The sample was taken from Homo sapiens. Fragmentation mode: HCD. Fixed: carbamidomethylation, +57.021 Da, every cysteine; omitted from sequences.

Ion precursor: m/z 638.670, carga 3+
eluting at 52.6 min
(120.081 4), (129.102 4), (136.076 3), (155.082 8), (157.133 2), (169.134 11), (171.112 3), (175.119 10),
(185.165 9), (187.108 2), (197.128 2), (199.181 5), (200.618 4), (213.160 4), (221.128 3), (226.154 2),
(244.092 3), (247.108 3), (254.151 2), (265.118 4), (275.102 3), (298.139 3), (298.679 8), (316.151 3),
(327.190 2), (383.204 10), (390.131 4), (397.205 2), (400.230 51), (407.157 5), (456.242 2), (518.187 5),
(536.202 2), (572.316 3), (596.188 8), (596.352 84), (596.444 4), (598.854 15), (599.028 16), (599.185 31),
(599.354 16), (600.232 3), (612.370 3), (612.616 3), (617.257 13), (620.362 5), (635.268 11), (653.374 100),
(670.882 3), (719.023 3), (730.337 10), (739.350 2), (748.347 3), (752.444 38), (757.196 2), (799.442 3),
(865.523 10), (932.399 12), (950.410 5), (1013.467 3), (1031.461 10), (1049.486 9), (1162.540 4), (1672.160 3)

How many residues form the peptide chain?
Peptide length = 18 residues.

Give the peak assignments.
136.08 is Imm-Y; 155.08 is internal GP; 169.13 is internal PV-CO; 175.12 is y1; 185.17 is internal VL-CO; 187.11 is internal SV; 197.13 is internal PV; 200.62 is y4++; 213.16 is internal VL; 244.09 is internal DQ; 254.15 is internal VGP; 265.12 is a2; 275.10 is b2-H2O; 298.14 is internal LDS-H2O; 298.68 is y6++; 316.15 is internal LDS; 327.19 is y7++; 383.20 is y4-NH3; 390.13 is b3-H2O; 400.23 is y4; 407.16 is internal YDQ; 456.24 is internal DQVL; 518.19 is b4-H2O; 536.20 is b4; 596.35 is y6; 617.26 is b5-H2O; 635.27 is b5; 653.37 is y7; 730.34 is b6-H2O; 748.35 is b6; 752.44 is y8; 865.52 is y9; 932.40 is b8-H2O; 950.41 is b8; 1031.46 is b9-H2O; 1049.49 is b9

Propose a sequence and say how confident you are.
* EYDQVLDSVLVGPVPAGR, 99%

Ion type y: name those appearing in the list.
y1, y4, y6, y7, y8 and y9.

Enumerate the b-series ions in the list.
b4, b5, b6, b8 and b9.